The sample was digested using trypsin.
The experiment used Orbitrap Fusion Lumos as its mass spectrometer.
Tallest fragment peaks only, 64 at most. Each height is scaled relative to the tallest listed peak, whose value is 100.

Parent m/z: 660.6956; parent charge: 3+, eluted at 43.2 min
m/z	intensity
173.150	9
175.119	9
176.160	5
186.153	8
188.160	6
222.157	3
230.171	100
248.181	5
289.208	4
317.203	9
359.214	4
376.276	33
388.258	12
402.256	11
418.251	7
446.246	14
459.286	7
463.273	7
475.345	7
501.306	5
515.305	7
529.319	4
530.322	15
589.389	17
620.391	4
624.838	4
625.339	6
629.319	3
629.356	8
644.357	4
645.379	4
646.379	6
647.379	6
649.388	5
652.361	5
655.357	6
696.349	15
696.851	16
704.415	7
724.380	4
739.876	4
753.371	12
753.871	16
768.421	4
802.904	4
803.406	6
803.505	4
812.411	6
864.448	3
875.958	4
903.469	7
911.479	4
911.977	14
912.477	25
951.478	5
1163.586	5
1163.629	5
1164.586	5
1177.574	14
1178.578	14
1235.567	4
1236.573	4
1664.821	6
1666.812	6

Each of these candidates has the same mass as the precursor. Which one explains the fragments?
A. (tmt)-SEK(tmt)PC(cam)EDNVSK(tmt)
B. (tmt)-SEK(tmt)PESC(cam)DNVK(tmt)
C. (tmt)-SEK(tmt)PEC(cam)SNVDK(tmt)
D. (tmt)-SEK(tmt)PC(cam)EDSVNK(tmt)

(B)

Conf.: confident
Peak labels:
230.171 → intact tag
289.208 → a1
317.203 → b1
376.276 → y1
402.256 → b3²⁺
418.251 → a2
446.246 → b2
475.345 → y2
515.305 → b5²⁺
589.389 → y3
696.349 → b8²⁺
696.851 → b8²⁺+i
704.415 → y4
753.371 → b9²⁺
753.871 → b9²⁺+i
802.904 → b10²⁺
803.406 → b10²⁺+i
803.505 → b3
864.448 → y5
951.478 → y6
1177.574 → y8
1178.578 → y8+i